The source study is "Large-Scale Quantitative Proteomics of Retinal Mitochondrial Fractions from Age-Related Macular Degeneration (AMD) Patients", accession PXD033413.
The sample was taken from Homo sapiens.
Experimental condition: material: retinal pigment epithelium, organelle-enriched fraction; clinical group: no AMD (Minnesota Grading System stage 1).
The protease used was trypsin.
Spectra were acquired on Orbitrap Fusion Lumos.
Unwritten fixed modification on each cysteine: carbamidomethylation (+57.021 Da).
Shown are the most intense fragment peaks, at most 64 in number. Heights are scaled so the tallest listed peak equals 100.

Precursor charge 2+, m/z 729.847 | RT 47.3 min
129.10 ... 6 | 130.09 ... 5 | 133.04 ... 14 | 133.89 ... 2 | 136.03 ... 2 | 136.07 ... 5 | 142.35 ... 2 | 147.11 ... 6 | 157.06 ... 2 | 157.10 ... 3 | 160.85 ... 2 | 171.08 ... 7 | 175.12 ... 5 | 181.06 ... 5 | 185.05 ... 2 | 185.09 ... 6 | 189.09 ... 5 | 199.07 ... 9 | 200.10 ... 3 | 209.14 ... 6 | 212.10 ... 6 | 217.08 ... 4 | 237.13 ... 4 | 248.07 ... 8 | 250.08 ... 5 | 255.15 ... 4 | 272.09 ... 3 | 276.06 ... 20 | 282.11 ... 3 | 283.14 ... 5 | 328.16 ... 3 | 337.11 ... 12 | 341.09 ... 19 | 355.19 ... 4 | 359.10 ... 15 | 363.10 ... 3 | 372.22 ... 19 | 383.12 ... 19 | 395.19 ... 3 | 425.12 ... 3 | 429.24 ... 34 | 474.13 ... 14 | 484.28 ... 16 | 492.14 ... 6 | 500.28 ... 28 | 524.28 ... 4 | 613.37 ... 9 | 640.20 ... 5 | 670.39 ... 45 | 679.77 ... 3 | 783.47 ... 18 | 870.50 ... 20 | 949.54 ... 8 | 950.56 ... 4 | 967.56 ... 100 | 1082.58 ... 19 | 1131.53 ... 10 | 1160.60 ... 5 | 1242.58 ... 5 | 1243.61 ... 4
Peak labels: 147.11 (y1 +K); 372.22 (y4 +PGA); 429.24 (y5 +G); 500.28 (y6 +A); 613.37 (y7 +L); 670.39 (y8 +G); 783.47 (y9 +L); 870.50 (y10 +S); 967.56 (y11 +P); 484.28 (y11²⁺); 1082.58 (y12 +D); 217.08 (b2 +ES); 492.14 (b4 +CD); 129.10 (y1-H2O); 130.09 (y1-NH3); 355.19 (y4-NH3); 949.54 (y11-H2O); 199.07 (b2-H2O); 359.10 (b3-H2O); 474.13 (b4-H2O); 189.09 (a2); 157.10 (int PS-CO); 185.09 (int PS); 212.10 (int GPG); 248.07 (int SC); 276.06 (int CD); 283.14 (int AGPG); 363.10 (int SCD); 133.04 (immonium C(cam))
Peptide call: ESCDPSLGLAGPGAK (near certain)
PTMs: only the fixed ones | Chemical formula: C60H99N17O23S | Calculated monoisotopic mass: 1457.6820 Da | Share of listed intensity explained: 74% | Backbone bonds with an ion: 11 of 14 | Protein: Transforming acidic coiled-coil-containing protein 1 (TACC1, O75410) | Residues: 76-90 | Protein's organism: Homo sapiens | Neutral mass: 1457.679 Da